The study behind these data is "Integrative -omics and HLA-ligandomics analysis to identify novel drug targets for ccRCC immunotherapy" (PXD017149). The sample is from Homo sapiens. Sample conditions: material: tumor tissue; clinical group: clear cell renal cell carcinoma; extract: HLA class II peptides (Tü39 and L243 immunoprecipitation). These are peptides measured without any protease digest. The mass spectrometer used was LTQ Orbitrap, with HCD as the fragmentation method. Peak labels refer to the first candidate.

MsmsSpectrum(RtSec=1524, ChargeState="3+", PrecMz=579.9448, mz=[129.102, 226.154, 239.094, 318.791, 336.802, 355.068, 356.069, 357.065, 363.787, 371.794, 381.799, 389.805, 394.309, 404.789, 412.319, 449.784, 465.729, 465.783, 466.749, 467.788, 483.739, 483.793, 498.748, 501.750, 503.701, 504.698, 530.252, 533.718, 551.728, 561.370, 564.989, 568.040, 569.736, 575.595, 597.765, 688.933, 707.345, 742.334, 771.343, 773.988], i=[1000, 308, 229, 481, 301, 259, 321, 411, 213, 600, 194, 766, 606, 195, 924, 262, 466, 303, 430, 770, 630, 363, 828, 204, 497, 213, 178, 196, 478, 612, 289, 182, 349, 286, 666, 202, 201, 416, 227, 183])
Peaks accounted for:
466.749,y8-CH4SO(2+)
498.748,y8(2+)
530.252,b6
707.345,y6-CH4SO
742.334,b8
771.343,y6
Best candidate: ADGGKTPDPKM(ox)NARTY
Posterior probability: 60%
Runners-up: another sequence or form (40%)
Neutral mass: 1736.813 Da